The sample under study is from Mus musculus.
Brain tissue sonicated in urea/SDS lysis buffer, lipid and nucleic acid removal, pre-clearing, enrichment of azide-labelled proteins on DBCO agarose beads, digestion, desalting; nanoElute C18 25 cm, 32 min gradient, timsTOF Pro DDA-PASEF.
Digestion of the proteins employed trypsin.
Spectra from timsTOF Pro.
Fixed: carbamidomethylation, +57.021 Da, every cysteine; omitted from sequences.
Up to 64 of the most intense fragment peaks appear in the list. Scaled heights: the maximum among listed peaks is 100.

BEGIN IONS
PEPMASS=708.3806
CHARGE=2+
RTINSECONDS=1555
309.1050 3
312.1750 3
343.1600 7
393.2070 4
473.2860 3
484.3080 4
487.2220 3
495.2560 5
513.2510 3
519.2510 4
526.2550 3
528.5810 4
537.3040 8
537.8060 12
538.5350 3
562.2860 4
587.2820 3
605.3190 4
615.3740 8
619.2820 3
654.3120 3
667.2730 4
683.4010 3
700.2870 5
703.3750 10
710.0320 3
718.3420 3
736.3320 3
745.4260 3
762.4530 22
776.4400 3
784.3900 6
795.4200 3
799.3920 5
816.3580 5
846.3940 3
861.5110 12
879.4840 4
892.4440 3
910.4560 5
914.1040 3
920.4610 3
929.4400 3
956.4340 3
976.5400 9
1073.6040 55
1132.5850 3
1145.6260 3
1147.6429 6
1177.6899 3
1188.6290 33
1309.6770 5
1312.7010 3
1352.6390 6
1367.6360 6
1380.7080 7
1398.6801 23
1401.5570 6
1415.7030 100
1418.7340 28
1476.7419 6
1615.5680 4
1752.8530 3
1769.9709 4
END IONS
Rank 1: NLDPDVFNQIIK 99%
Molecular formula: C64H102N16O20 | Share of listed intensity explained: 31% | Protein: RNA polymerase II-associated protein 3 (Rpap3, Q9D706) | Location: 580-591 | Taxon: Mus musculus | Order not shown by the fragments: N1-L2, N8-K12
Matched peaks:
343.1600,b(3)
484.3080,y(4)-17
537.3040,y(9)^2
615.3740,y(5)
654.3120,b(6)
745.4260,y(6)-17
762.4530,y(6)
861.5110,y(7)
976.5400,y(8)
1073.6040,y(9)
1188.6290,y(10)